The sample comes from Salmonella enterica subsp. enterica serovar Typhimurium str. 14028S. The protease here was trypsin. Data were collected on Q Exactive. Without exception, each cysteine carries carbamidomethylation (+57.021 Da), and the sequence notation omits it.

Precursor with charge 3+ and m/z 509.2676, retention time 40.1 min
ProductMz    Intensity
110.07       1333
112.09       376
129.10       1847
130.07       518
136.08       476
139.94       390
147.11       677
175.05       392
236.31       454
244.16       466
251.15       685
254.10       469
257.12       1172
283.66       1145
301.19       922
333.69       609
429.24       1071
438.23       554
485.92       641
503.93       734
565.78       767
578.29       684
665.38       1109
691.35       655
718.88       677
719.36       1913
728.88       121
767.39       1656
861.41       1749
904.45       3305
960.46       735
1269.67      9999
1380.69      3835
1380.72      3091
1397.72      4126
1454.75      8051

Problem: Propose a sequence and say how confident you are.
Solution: AGQSVRFDVHQGPK, probability 99%

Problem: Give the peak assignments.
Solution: 110.07 = imm. H, 129.10 = y_1-H2O, 147.11 = y_1, 244.16 = y_2, 257.12 = b_3, 283.66 = y_5²⁺, 301.19 = y_3, 429.24 = y_4, 665.38 = y_6, 718.88 = y_13-H2O²⁺, 719.36 = y_13-NH3²⁺, 861.41 = b_8, 1269.67 = y_11, 1380.69 = y_12-NH3, 1397.72 = y_12, 1454.75 = y_13

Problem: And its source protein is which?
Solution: Cold shock-like protein CspD (cspD, A0A0F6AZ83, Salmonella typhimurium), residues 44 to 57 (shared; other genes: 1).